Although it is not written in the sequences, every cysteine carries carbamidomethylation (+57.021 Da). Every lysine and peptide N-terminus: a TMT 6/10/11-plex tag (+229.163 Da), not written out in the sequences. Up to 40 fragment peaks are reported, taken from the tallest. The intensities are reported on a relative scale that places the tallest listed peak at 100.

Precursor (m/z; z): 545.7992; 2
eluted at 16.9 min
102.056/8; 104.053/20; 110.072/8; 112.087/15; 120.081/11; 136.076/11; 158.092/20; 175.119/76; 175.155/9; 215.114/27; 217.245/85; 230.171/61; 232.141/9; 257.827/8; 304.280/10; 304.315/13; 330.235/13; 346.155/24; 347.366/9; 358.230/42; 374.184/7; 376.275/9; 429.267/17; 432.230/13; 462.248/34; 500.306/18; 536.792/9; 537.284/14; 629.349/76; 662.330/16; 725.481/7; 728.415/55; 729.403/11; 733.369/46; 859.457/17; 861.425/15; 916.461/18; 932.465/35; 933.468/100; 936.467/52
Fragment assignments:
E immonium 102.056
M immonium 104.053
R-NH3 immonium 112.087
y1-NH3 158.092
y1 175.119
y2-NH3 215.114
intact tag 230.171
y2 232.141
a1 330.235
y3-NH3 346.155
b1 358.230
b2 429.267
y4 462.248
b3 500.306
precursor-H2O^2 536.792
precursor-NH3^2 537.284
b4 629.349
y6 662.330
b5 728.415
y7 733.369
b6 859.457
Likeliest peptide: QAAEVMGR
How sure: 99%
Competing matches: none
Theoretical neutral mass: 1089.5804 Da | Intensity explained: 59% | Measured neutral mass: 1089.584 Da | Order not fixed by the main ion series: none

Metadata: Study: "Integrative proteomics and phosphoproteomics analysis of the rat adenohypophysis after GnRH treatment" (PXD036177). Sample from Rattus norvegicus. Recorded for this sample: material: adenohypophysis; multiplexed conditions: negative control and GnRH (gonadorelin) treated. Protease: trypsin. Fragment spectra were generated by HCD and measured on Q Exactive HF.